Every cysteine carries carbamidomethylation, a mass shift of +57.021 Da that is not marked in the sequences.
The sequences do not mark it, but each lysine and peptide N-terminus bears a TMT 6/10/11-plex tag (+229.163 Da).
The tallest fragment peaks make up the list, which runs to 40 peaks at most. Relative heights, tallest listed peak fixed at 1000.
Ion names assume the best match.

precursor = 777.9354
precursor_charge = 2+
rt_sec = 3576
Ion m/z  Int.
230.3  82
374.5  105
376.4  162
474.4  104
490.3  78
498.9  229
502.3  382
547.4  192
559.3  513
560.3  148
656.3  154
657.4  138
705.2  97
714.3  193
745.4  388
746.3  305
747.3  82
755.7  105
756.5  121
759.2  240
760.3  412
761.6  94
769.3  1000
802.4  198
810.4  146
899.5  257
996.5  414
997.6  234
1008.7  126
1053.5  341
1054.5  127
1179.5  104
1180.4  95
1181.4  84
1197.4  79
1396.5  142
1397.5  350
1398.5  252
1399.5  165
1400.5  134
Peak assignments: y1 = 376.4, y2 = 490.3, y3 = 547.4, y5 = 745.4, y6 = 802.4, y7 = 899.5, y8 = 996.5, y8++ = 498.9, y9 = 1053.5, b3 = 502.3, b4 = 559.3, b5 = 656.3, b7 = 810.4, b11 = 1179.5, a3 = 474.4, p-H2O++ = 769.3, b4 M+1 = 560.3, y8 M+1 = 997.6, y9 M+1 = 1054.5, b11 M+1 = 1180.4
Potential peptides:
1) GSQGPPGPTGNK | confident
Modifications: only the fixed ones
Chemical formula: C61[13C]8H113N17[15N]2O21
Calculated monoisotopic mass: 1553.8567 Da
Matched intensity: 61%
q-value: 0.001
Protein match: Collectin-12 (Colec12, Q8K4Q8)
Protein positions: 455-466
Neutral mass: 1553.856 Da

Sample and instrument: The sample analysed here came from Mus musculus. Conditions of this sample: strain: C2C12; material: myoblast cells; treatment: APEX-galectin-1 proximity labeling; extract: streptavidin enrichment of biotinylated proteins. The digestion used trypsin. Acquisition details: instrument Orbitrap Fusion, fragmentation CID. Fragments were measured at unit resolution, so match them within 0.5 m/z.